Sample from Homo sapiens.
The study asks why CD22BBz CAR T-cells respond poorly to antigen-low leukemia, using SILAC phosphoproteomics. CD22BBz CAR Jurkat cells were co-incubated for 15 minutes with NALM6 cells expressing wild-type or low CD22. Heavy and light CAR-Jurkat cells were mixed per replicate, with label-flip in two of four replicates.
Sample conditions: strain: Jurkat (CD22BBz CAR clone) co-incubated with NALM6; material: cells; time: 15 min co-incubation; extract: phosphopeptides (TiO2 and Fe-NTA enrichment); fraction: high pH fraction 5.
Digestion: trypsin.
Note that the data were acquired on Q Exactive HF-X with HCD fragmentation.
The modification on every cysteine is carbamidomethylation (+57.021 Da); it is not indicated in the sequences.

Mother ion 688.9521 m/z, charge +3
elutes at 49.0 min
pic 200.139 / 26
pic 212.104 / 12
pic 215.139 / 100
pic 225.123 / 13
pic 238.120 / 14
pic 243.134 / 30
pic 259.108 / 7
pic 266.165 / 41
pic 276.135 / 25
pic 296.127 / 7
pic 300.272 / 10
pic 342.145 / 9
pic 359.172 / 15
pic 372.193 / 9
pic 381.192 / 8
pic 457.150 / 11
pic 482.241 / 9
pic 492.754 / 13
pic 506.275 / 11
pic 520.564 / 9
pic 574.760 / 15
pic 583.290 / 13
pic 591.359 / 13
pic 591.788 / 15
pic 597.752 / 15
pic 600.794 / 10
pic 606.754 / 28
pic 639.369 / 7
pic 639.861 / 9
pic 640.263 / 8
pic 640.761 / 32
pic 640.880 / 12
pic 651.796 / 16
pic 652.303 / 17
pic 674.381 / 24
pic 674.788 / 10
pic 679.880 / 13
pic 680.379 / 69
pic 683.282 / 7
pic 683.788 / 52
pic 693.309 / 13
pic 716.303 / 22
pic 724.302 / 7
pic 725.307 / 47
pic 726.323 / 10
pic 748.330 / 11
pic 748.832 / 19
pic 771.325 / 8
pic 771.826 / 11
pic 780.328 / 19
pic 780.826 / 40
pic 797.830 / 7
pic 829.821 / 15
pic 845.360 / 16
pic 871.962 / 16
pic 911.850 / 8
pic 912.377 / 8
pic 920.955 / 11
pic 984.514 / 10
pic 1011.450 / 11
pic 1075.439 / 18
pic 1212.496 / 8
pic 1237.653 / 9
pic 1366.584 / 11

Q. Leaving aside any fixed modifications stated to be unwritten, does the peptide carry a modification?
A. Yes. The peptide carries the following: phosphorylation on T5, oxidation on M13 and a SILAC label on K17.

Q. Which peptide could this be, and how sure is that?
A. ELFQT[+79.9663]PGHTEESM[+15.9949]TDDK[+4.0251] (very high)

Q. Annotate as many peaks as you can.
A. 215.139 (a2) | 683.788 (y12^2+) | 725.307 (y13-H3PO4^2+) | 266.165 (y2) | 243.134 (b2) | 606.754 (y10^2+) | 276.135 (FQ internal) | 716.303 (y6) | 1075.439 (y9) | 845.360 (y7) | 829.821 (y14-NH3^2+) | 597.752 (y10-H2O^2+) | 225.123 (b2-H2O) | 1366.584 (y12) | 457.150 (FQT[+79.9663] internal) | 674.788 (y12-H2O^2+) | 482.241 (y4) | 372.193 (b3-H2O) | 1212.496 (y10) | 911.850 (y15^2+) | 381.192 (y3) | 683.282 (precursor-NH3^3+)

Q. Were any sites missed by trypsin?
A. The peptide contains none.

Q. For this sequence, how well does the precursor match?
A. m/z calculated: 688.9517. Resulting error: +0.6 ppm.